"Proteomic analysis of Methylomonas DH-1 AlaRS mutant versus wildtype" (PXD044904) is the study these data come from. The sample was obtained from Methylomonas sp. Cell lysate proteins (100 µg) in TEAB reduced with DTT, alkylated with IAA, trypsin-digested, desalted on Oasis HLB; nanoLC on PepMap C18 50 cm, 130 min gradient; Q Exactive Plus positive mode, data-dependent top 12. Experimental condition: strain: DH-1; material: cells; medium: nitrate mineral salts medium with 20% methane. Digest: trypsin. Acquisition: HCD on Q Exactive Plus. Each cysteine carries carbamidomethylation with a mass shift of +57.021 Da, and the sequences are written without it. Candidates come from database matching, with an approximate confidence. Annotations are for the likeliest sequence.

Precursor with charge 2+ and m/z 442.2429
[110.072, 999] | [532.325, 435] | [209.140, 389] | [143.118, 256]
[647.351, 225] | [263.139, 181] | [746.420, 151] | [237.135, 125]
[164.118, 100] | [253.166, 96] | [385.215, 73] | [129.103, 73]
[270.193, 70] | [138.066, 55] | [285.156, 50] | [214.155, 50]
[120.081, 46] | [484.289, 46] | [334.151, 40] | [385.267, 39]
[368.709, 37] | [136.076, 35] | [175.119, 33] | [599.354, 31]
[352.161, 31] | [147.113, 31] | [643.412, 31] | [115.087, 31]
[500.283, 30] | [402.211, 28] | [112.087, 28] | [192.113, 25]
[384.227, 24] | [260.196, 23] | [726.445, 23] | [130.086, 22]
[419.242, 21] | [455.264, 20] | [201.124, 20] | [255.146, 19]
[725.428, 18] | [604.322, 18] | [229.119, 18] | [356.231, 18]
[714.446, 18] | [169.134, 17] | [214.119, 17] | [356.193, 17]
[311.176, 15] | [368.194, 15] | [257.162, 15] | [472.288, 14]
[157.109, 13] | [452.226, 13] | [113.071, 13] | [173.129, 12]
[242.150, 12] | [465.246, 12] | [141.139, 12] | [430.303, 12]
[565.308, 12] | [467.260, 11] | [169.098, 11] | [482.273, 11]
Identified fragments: y1 +R 175.119, y3 +FP 419.242, y4 +L 532.325, y5 +D 647.351, b2 +VH 237.135, b3 +D 352.161, b4 +L 465.246, y1-H2O 157.109, y2-NH3 255.146, y3-NH3 402.211, b3-H2O 334.151, a2 209.140, internal DL-CO 201.124, internal DL 229.119, imm. H 110.072, imm. R-NH3 112.087, imm. F 120.081
Proposed sequence: VHDLFPR
Confidence in the match: tentative, 40%
Other contenders: HVDLFPR (doubtful, 35%)
The peaks leave doubt about the order of one residue pair.
Measured neutral mass: 882.471 Da